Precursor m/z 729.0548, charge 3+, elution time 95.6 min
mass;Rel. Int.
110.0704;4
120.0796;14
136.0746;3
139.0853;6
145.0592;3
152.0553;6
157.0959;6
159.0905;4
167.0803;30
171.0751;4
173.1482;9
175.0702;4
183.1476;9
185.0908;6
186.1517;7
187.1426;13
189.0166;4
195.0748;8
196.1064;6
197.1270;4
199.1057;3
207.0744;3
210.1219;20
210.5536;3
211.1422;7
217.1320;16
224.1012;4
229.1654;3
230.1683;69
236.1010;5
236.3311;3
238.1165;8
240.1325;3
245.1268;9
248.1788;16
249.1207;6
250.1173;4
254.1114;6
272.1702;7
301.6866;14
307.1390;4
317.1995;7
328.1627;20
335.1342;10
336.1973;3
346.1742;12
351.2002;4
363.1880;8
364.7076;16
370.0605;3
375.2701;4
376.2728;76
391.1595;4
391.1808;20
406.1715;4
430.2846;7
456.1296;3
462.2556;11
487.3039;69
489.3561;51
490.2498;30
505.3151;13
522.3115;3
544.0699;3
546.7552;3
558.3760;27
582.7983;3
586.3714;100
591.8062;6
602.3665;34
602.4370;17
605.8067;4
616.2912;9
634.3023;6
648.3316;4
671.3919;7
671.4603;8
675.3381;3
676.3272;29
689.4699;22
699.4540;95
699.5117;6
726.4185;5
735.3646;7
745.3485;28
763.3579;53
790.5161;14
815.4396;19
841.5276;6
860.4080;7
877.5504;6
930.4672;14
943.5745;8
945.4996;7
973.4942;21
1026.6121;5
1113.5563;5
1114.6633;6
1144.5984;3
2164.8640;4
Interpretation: [TMT6plex]-SLGVLPFTLNSGS[Phospho]PEK[TMT6plex] selected as M+1
Estimated confidence: 70%
Other possibilities: [TMT6plex]-SLGVLPFT[Phospho]LN[Deamidated]SGSPEK[TMT6plex] (prob. 25%)
Fragment assignments (best match):
mz,ion
586.3714,b(4)
699.4540,b(5)
376.2728,y(1)
230.1683,tag ion
487.3039,b(3)
602.3665,y(3)
558.3760,a(4)
328.1627,int(PFT-H2O)
815.4396,y(6)-H3PO4
364.7076,y(5)-H3PO4²⁺
301.6866,y(3)²⁺
120.0796,imm. F
505.3151,y(2)
346.1742,int(PFT)
671.4603,a(5)
943.5745,b(7)
671.3919,y(4)-H3PO4
317.1995,b(1)
430.2846,b(2)
1026.6121,b(8)-H2O
336.1973,y(4)-H3PO4²⁺

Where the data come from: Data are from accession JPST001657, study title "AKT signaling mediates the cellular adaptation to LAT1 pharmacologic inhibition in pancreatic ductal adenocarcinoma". Taxonomy: Homo sapiens. The peptides come from proteins digested with trypsin. Spectrometer: Q Exactive.